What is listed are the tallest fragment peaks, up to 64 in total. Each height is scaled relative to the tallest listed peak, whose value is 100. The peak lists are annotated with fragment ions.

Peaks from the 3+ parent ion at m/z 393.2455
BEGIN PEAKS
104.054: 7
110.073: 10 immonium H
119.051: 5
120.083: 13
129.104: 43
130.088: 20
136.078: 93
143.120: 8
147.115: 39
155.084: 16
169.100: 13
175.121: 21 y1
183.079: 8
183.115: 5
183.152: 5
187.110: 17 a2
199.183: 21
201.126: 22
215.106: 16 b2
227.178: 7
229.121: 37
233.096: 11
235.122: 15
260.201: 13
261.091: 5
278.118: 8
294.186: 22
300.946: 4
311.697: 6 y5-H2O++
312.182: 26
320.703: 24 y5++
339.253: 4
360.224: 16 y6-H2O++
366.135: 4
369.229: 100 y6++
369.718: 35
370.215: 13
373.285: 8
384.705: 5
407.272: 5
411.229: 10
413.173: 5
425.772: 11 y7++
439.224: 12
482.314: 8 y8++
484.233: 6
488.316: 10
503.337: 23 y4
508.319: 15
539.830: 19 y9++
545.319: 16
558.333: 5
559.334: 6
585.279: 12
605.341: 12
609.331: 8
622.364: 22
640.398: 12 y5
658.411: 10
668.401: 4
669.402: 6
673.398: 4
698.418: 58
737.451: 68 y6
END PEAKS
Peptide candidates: {"VDLLPHSLKR": 0.99}
Calculated mass: 1176.6979 Da
Matched intensity: 31%
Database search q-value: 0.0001
Precursor neutral mass: 1176.715 Da
Residues whose order the peaks leave open: S7-K9

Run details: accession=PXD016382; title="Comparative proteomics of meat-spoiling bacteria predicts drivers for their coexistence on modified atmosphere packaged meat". Experimental condition: material: bacterial cells; medium: meat simulation medium; time: exponential growth phase. Proteolysis was carried out with trypsin. Spectra from Q Exactive HF-X, fragmentation method HCD.